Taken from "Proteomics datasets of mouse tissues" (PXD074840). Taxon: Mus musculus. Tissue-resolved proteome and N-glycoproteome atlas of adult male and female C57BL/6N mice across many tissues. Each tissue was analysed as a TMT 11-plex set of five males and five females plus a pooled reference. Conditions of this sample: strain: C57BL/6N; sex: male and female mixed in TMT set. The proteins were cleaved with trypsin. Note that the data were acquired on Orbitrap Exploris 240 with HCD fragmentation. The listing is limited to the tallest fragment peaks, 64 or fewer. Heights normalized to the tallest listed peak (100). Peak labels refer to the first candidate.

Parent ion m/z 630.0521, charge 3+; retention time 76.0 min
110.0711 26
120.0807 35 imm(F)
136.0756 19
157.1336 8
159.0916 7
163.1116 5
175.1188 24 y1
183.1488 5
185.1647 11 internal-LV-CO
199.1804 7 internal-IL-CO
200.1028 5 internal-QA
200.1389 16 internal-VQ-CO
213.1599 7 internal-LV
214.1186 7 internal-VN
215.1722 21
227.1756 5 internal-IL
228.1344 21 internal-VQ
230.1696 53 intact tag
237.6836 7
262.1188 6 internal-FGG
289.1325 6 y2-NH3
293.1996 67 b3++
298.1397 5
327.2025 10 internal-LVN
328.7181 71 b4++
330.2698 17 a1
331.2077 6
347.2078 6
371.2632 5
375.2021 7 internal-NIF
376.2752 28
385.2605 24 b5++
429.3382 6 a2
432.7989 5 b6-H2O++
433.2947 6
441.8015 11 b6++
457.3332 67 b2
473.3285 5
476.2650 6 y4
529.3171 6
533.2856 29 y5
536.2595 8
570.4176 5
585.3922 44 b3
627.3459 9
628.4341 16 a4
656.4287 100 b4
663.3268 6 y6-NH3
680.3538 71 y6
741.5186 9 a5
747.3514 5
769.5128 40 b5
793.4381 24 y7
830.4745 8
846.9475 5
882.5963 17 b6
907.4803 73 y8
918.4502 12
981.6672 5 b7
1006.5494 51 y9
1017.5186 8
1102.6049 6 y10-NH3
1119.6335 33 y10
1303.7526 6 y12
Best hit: K[TMT6plex]VQAILVNIFGGIMR
Conf.: 0.98
Modifications: a TMT 6/10/11-plex tag on K1
Molecular formula: C84[13C]4H151N22[15N]O20S
Error: +0.7 ppm
Cleavages seen: 11 of 14
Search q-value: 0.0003
Measured neutral mass: 1887.134 Da
Order taken from the database: K1-V2, G12-M14